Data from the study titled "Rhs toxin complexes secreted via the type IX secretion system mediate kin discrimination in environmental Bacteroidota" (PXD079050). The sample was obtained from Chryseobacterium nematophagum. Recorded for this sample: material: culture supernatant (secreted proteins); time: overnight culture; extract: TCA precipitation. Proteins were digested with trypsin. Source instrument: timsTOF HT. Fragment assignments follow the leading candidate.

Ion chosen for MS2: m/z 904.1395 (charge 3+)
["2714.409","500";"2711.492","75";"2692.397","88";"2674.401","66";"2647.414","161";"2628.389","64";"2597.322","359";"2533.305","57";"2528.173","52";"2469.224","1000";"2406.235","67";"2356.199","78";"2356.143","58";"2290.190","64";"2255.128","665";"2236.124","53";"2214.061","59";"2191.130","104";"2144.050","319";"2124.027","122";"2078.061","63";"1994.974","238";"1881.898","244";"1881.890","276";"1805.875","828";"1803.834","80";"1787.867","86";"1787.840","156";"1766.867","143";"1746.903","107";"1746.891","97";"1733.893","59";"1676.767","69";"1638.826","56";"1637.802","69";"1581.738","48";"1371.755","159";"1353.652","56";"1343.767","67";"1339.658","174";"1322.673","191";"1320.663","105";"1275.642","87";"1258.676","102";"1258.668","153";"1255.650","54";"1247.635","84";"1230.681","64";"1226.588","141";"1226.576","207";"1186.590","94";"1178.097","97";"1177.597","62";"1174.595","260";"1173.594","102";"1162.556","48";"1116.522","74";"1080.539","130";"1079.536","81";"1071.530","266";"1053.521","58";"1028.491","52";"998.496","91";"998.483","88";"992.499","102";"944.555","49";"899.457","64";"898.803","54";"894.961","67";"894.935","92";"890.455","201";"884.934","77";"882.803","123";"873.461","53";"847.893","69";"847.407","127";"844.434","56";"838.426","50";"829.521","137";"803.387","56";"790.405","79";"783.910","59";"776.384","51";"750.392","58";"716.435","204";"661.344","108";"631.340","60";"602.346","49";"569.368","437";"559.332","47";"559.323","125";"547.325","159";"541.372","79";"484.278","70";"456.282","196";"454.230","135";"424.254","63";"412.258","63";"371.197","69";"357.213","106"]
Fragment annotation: b3 (357.213) | ANIL internal (412.258) | b4 (456.282) | a5 (541.372) | y5 (547.325) | b5 (569.368) | b6 (716.435) | y7 (790.405) | b7 (829.521) | parent-CH4SO^3+ (882.803) | b8 (944.555) | y9 (992.499) | y19^2+ (1071.530) | y10 (1079.536) | y21^2+ (1177.597) | y21^2+ iso1 (1178.097) | y11 (1226.576) | y22-NH3^2+ (1226.588) | a11 (1230.681) | b11 (1258.668) | y12 (1339.658) | a12 (1343.767) | b12 (1371.755) | y15 (1637.802) | y16 (1766.867) | y17 (1881.890) | y18 (1994.974) | y19-H2O (2124.027) | y20-CH4SO (2191.130) | y20 (2255.128) | y21-CH4SO (2290.190) | y22 (2469.224) | y23-CH4SO (2533.305) | y23 (2597.322)
Candidate sequences: {"IKDVIFLDEANILM(+15.99)STTQDGSQKK": "very strong"}
PTMs: oxidation on M14
Chemical formula: C117H196N30O41S
Bonds covered: 16 of 23
Observed mass: 2709.397 Da
Residues the ladder does not order: A10-N11, Q18-D19, G20-K24